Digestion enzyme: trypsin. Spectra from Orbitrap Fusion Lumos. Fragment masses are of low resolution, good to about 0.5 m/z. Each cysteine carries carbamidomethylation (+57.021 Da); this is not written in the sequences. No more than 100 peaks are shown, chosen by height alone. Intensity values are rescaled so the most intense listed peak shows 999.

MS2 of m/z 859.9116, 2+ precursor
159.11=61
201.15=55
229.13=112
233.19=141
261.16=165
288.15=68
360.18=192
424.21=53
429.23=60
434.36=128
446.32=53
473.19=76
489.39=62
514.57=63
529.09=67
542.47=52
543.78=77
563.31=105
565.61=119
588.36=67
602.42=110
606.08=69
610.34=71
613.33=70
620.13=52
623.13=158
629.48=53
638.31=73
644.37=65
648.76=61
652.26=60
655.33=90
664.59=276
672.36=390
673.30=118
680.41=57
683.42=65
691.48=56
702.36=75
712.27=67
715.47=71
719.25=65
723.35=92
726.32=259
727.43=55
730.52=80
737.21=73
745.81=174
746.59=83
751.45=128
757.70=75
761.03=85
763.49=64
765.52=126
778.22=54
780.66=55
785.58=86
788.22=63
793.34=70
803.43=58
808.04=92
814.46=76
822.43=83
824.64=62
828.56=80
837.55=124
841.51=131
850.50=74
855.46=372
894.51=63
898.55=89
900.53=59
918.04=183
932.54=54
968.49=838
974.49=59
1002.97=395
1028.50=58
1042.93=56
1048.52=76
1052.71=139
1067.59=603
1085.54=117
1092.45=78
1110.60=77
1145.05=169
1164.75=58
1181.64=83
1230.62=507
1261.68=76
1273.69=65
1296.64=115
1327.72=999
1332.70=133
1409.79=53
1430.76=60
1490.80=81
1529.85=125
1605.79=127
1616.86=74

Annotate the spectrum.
{"434.36": "y4+", "563.31": "y5+ +E", "726.32": "y6+ +Y", "855.46": "y7+ +E", "968.49": "y8+ +L", "1067.59": "y9+ +V", "1230.62": "y10+ +Y", "1327.72": "y11+ +P", "664.59": "y11++", "1490.80": "y12+ +Y", "745.81": "y12++", "1605.79": "y13+ +D", "803.43": "y13++", "229.13": "b2+ +ID", "489.39": "b4+ +YP", "652.26": "b5+ +Y", "751.45": "b6+ +V", "655.33": "y11-H2O++", "723.35": "a6+", "727.43": "y6+ 13C"}

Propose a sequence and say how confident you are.
  IDYPYVLEYESEAK - 99%

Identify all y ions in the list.
y4, y5, y6, y7, y8, y9, y10, y11, y12 and y13.